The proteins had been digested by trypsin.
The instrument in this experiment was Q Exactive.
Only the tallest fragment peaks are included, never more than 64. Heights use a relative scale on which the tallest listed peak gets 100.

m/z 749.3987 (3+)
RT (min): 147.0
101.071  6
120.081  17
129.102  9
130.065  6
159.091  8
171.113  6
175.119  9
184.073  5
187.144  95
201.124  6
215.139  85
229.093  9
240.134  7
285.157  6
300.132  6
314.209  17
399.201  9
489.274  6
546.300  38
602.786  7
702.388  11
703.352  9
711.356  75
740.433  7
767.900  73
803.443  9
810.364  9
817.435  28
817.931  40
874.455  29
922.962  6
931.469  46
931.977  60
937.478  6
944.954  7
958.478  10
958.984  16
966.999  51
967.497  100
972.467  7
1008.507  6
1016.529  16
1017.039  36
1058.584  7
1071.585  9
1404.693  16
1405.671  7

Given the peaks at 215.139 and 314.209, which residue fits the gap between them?
The peaks are 99.070 apart, matching valine (V) with residue mass 99.068.

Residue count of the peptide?
19 amino acid residues.

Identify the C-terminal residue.
Arginine, i.e. R.

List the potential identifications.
{"TLVANNVIPANWRPNTFYR": "99%"}

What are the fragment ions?
175.119,y1+
399.201,y6++
711.356,y11++
767.900,y12++
817.435,y13++
874.455,y14++
931.469,y15++
966.999,y16++
1016.529,y17++
215.139,b2+
314.209,b3+
1404.693,y11-NH3+
922.962,y15-NH3++
958.478,y16-NH3++
187.144,a2+
171.113,int(VA)
229.093,int(NN)
285.157,int(VAN)
300.132,int(ANN)
120.081,Imm-F
159.091,Imm-W
817.931,y13++ M+1
931.977,y15++ M+1
958.984,y16-NH3++ M+1
967.497,y16++ M+1
1017.039,y17++ M+1

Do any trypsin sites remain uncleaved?
No.

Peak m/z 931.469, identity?
Ion: y15++. m/z: 931.469. Corresponds to the last 15 residues (NNVIPANWRPNTFYR), charge 2+.

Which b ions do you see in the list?
b2 and b3.

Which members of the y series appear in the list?
y1, y6, y11, y12, y13, y14, y15, y16 and y17.